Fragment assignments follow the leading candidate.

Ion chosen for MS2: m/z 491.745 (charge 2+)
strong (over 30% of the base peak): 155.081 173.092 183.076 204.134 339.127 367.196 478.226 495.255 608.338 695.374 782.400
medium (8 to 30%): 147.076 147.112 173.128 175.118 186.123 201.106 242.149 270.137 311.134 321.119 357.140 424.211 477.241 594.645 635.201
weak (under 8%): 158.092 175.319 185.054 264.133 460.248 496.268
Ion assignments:
147.112	y1
204.134	y2
367.196	y3
495.255	y4
608.338	y5
695.374	y6
782.400	y7
186.123	y2-H2O
477.241	y4-H2O
478.226	y4-NH3
183.076	b2-H2O
357.140	b4-H2O
173.092	a2
242.149	internal LQ
Best candidate: EASSLQYGK - very strong, 99%
Modifications: none; Calculated monoisotopic mass: 981.4767 Da; Bonds covered: 7 of 8; Order not shown by the fragments: E1-A2

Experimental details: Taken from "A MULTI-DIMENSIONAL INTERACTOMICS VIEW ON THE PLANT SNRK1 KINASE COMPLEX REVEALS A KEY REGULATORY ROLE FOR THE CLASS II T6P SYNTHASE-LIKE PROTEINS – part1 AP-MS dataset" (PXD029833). The specimen is from Arabidopsis thaliana. The digestion used trypsin.